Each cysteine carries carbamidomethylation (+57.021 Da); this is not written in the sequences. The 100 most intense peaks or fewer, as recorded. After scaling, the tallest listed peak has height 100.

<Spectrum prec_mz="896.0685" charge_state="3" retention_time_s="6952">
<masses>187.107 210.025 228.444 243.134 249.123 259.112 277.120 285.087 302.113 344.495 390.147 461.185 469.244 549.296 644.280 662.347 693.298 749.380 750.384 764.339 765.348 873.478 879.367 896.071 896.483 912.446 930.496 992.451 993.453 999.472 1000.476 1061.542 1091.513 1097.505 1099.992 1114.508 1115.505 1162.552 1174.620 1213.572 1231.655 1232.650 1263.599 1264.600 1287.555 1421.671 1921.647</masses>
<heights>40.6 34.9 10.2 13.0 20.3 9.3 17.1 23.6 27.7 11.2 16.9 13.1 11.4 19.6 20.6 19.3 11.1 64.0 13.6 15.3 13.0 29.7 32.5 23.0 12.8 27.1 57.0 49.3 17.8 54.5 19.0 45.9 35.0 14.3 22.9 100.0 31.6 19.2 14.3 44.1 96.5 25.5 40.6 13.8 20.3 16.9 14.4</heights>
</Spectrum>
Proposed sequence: SVWDPAHHNENWVDSYSTSIADR, 90%
Molecular formula: C117H164N34O40
Calculated monoisotopic mass: 2685.1844 Da
Error: -0.3 ppm
Share of listed intensity explained: 41%
Bonds covered: 9 of 22
Protein match: Uncharacterized protein (LtaPh_1504100, A0A640KC04)
Position in protein: 16-38
Measured neutral mass: 2685.184 Da
Labelled peaks:
| m/z | ion |
|---|---|
| 187.107 | b(2) |
| 644.280 | b(11)^2 |
| 662.347 | y(6) |
| 749.380 | y(7) |
| 750.384 | y(7) M+1 |
| 879.367 | b(15)-NH3^2 |
| 896.071 | precursor^3 |
| 912.446 | y(8) |
| 999.472 | y(9) |
| 1000.476 | y(9) M+1 |
| 1099.992 | y(19)^2 |
| 1114.508 | y(10) |
| 1115.505 | y(10) M+1 |
| 1213.572 | y(11) |
| 1287.555 | b(11) |

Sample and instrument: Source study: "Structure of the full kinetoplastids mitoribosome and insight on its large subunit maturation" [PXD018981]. The study's record names Leishmania tarentolae and Trypanosoma cruzi cruzi. Proteins were subjected to digestion with trypsin. Instrument of acquisition: Q Exactive.